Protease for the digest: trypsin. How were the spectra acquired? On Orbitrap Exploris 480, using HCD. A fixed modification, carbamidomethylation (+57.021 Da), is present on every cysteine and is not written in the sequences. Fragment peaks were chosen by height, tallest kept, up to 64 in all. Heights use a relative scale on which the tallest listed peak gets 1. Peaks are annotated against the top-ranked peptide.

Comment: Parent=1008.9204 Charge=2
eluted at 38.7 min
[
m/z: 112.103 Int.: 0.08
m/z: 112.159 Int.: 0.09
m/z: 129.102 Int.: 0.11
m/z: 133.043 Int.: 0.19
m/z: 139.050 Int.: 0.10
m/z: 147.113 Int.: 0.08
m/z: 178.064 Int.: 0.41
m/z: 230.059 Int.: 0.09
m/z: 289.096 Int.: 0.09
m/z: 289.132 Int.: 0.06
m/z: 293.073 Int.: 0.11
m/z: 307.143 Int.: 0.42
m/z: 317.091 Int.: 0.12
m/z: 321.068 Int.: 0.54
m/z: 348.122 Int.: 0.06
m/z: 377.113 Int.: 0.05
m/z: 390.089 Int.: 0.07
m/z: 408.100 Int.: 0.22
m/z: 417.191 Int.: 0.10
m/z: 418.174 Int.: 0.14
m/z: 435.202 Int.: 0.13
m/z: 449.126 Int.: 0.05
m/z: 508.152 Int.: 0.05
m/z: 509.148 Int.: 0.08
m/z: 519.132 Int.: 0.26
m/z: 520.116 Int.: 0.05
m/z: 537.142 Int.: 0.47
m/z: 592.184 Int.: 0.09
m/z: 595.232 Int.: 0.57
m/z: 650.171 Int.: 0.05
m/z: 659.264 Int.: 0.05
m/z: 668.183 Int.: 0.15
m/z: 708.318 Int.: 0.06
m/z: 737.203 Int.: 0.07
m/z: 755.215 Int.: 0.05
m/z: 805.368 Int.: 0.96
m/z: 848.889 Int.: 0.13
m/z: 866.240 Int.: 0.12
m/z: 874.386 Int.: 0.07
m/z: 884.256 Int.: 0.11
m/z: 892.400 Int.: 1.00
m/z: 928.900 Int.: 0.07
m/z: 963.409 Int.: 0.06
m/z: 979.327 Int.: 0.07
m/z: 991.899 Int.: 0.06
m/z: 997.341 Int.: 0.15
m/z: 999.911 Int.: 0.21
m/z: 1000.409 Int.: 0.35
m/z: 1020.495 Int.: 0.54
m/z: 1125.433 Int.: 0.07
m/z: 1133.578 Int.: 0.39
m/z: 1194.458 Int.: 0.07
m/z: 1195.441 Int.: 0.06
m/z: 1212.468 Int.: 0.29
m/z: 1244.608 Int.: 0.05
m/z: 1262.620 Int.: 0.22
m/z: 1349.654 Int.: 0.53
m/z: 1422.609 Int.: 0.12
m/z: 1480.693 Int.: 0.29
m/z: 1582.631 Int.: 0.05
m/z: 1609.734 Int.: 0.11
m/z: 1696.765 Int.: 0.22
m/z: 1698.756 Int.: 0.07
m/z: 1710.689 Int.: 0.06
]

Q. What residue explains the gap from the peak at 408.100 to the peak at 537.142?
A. That is a gap of 129.042, so it matches glutamate (E) (residue mass 129.043).

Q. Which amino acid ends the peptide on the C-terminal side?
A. That is lysine (K).

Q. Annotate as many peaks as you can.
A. y7+ (892.40); y6+ (805.37); y4+ (595.23); y8+ (1020.50); b2+ (321.07); y11+ (1349.65); b4+ (537.14); y2+ (307.14); y9+ (1133.58); prec-NH3++ (1000.41); y12+ (1480.69); b10+ (1212.47); b4-H2O+ (519.13); b3+ (408.10); y10+ (1262.62); y14+ (1696.77); prec-H2O++ (999.91); a1+ (133.04); b5+ (668.18); b8+ (997.34); y3-NH3+ (418.17); y3+ (435.20); y14++ (848.89); b12+ (1422.61); b7-H2O+ (866.24); y1-H2O+ (129.10); y13+ (1609.73); b7+ (884.26); a2+ (293.07); y3-H2O+ (417.19); int(CQ) (289.10); y1+ (147.11); a4+ (509.15); b3-H2O+ (390.09); y7-H2O+ (874.39); b10-H2O+ (1194.46); b9+ (1125.43); b6-H2O+ (737.20); y15++ (928.90); b8-H2O+ (979.33); int(SEM) (348.12); b10-NH3+ (1195.44); y5+ (708.32); y2-H2O+ (289.13); b14+ (1710.69); int(CSE) (377.11); b6+ (755.22); b5-H2O+ (650.17); int(PICQC) (659.26); b13+ (1582.63); int(CSEM) (508.15); y10-H2O+ (1244.61); int(CQC) (449.13)

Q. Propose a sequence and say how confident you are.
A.
  CCSEMSELKSPICQCK (0.99)

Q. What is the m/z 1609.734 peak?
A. m/z: 1609.734 | Ion: y13+ | Description: the last 13 residues (EMSELKSPICQCK), charge 1+

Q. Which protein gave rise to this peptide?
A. Napin-type 2S albumin 1 (LOC547892, Q9ZNZ4, Glycine max), residues 94 to 109; number of other genes with the same peptide: 1.

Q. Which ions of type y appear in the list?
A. y1, y2, y3, y4, y5, y6, y7, y8, y9, y10, y11, y12, y13, y14 and y15.